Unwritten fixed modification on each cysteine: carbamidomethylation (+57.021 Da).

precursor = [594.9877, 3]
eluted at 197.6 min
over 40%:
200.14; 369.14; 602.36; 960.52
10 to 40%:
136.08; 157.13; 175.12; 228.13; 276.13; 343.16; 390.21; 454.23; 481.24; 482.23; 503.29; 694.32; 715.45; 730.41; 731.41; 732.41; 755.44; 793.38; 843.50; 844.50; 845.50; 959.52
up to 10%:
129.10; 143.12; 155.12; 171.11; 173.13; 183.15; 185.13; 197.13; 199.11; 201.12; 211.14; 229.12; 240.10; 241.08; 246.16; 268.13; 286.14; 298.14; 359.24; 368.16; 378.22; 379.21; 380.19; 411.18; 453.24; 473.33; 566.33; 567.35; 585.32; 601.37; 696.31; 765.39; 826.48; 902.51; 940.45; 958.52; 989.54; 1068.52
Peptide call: EHIAAGDVFQLVISQR
ID confidence: 0.50
Runners-up: EHIAAGDVFQLVLSQR (0.50)
Mass alone cannot separate the I and L versions.
Observed mass: 1781.941 Da
Peak annotations for the first candidate:
m/z 175.12: y(1)
m/z 343.16: internal-AGDV
m/z 380.19: b(3)
m/z 390.21: y(3)
m/z 503.29: y(4)
m/z 602.36: y(5)
m/z 694.32: b(7)
m/z 715.45: y(6)
m/z 765.39: a(8)
m/z 793.38: b(8)
m/z 826.48: y(7)-17
m/z 843.50: y(7)
m/z 940.45: b(9)
m/z 1068.52: b(10)

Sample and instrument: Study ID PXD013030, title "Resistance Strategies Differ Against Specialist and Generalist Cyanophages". Conditions of this sample: organism: Synechococcus; treatment: cyanophage infection. The protease here was trypsin. Acquired on Q Exactive with HCD.